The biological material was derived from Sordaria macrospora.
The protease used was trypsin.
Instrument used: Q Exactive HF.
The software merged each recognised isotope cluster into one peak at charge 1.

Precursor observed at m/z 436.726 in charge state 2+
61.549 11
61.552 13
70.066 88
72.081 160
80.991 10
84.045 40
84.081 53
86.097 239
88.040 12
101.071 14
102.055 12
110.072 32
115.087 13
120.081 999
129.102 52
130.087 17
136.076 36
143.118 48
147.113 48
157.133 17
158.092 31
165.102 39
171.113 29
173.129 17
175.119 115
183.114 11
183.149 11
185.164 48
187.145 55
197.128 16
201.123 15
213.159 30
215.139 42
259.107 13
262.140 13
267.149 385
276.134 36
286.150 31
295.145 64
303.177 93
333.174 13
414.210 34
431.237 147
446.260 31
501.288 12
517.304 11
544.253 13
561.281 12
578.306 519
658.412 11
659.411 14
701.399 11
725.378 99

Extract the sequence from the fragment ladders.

For precursor m/z 436.726 and charge 2+: neutral mass 871.437 Da.

Take water plus a proton (19.018) as the start and read the y series from the C-terminus:
y1 175.119: +156.101 = R
y 303.177: +128.058 = a mass that would fit Q, or A + G
y 431.237: +128.060 = Q
y 578.306: +147.069 = F
y 725.378: +147.072 = F
From the final y ion to the full peptide (MH+): 147.07 = F

So far the sequence reads FFFQ<128.058>R, with masses in place of the unread parts.

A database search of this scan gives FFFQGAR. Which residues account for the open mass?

GA accounts for the 128.058 gap (calc. 128.059).
Its calculated mass is 871.434 Da, and the precursor gives 871.437.

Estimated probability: 0.99
Peak identities:
84.045	Imm-Q-NH3
101.071	Imm-Q
120.081	Imm-F
158.092	y1-NH3
175.119	y1
267.149	a2
276.134	int. FQ
286.150	y3-NH3
295.145	b2
303.177	y3
431.237	y4
561.281	y5-NH3
578.306	y5
725.378	y6